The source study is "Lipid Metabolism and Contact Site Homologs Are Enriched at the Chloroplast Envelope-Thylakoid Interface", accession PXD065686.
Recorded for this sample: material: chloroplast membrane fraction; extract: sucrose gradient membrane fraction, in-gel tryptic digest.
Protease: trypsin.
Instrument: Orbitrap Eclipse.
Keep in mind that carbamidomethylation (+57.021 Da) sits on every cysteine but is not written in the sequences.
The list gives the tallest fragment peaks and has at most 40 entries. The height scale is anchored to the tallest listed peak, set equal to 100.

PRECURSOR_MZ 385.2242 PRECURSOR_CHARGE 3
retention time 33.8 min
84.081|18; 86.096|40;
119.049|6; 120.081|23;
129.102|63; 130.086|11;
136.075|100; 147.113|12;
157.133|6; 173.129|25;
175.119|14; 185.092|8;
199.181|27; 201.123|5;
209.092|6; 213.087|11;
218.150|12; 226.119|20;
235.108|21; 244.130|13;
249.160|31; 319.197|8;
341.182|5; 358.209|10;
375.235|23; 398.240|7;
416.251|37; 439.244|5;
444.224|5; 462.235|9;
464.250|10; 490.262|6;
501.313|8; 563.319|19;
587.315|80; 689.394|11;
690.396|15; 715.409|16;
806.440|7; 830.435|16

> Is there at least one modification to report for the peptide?
No modification to report.

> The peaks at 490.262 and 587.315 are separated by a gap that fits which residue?
Observed difference: 97.053. Matching residue: proline (P). Residue mass: 97.053.

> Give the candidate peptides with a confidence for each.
{"ILPDKPDLSR": "99%"}

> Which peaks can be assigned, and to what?
175.119: y1, 375.235: y3, 490.262: y4, 587.315: y5, 715.409: y6, 358.209: y6^2+, 830.435: y7, 464.250: y8^2+, 199.181: a2, 341.182: int. PDK, 84.081: imm. K-NH3, 86.096: imm. L/I
Probable co-eluting peptide: YLADKFPTAK (3+), giving 147.113: y1, 218.150: y2, 319.197: y3, 416.251: y4, 563.319: y5, 806.440: y7